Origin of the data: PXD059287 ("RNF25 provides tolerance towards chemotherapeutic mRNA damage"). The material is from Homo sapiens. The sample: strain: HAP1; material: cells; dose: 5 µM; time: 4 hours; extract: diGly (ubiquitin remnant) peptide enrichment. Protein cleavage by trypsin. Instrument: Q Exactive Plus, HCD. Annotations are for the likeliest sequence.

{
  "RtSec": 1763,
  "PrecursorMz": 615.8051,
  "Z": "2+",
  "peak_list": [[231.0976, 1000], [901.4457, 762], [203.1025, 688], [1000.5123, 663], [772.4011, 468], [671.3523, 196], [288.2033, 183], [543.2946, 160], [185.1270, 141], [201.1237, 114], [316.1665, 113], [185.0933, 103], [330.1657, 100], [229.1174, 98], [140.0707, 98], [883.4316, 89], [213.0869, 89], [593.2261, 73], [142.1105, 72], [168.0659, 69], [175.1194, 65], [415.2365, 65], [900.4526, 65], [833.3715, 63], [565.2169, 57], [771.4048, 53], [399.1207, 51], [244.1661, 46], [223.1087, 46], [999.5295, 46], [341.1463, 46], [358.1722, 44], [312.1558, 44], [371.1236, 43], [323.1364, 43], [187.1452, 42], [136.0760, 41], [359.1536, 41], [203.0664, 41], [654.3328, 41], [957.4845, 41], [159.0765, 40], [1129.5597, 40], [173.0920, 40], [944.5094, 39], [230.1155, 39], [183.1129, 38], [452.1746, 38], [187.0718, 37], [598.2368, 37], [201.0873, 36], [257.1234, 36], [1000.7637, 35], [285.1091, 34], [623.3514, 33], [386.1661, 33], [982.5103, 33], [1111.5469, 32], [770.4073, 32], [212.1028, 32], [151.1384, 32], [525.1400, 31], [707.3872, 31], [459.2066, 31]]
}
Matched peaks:
y1	185.13
int(EV-CO)	201.12
a2	203.10
int(TQ-H2O)	212.10
b2-H2O	213.09
int(EV)	229.12
int(TQ)	230.12
b2	231.10
int(QQ)	257.12
b3-H2O	312.16
y2	316.17
b3	330.17
int(ETQ-H2O)	341.15
int(TQQ)	358.17
int(ETQ)	359.15
y3	415.24
b4	459.21
y4	543.29
y5-NH3	654.33
y5	671.35
y6	772.40
y7-H2O	883.43
y7	901.45
y8-H2O	982.51
y8	1000.51
y9-H2O	1111.55
y9	1129.56
Top hit: TEVETQQVMR(+10.01)
Probability correct: 0.99
Theoretical neutral mass: 1229.5950 Da | Bonds covered: 9 of 9 | Order not shown by the fragments: none